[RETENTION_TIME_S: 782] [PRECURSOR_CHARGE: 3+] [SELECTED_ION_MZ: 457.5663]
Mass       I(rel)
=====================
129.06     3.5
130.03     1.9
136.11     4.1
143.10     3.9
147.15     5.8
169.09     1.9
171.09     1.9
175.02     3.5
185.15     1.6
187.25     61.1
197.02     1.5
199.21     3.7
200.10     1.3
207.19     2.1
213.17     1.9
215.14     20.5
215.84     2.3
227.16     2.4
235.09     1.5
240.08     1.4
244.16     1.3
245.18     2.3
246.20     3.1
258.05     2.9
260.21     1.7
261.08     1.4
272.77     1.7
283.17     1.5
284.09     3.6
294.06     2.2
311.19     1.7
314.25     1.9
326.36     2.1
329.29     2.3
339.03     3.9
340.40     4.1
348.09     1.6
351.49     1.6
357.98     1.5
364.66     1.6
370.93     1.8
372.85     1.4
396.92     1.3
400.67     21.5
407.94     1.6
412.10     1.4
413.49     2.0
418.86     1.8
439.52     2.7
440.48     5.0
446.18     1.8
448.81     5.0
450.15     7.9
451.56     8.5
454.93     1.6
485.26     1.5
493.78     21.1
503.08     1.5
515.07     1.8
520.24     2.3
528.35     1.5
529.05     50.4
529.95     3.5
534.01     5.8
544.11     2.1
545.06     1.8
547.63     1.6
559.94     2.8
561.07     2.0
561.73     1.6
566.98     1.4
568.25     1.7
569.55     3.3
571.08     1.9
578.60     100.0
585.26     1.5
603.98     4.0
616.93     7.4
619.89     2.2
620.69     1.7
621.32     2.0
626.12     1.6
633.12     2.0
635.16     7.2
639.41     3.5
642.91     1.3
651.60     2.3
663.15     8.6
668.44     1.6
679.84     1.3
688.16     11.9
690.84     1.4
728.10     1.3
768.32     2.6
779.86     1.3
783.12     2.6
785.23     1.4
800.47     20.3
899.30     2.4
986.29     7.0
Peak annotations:
* 175.02 = y1
* 187.25 = a2
* 215.14 = b2
* 400.67 = y6++
* 450.15 = y7++
* 451.56 = parent-H2O+++
* 493.78 = y8++
* 529.05 = y9++
* 534.01 = y4
* 578.60 = y10++
* 635.16 = y11++
* 663.15 = y5
* 800.47 = y6
* 899.30 = y7
* 986.29 = y8
Interpretation: TLVASVHENNMR
P(correct): 0.99
Calculated mass: 1369.6772 Da
Mass error: -0.1 ppm
Bond coverage: 9 of 11
Observed mass: 1369.677 Da

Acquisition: Proteolytic enzyme: trypsin. Acquisition details: instrument Orbitrap Fusion Lumos, fragmentation HCD. Fragments were measured at unit resolution, so match them within 0.5 m/z.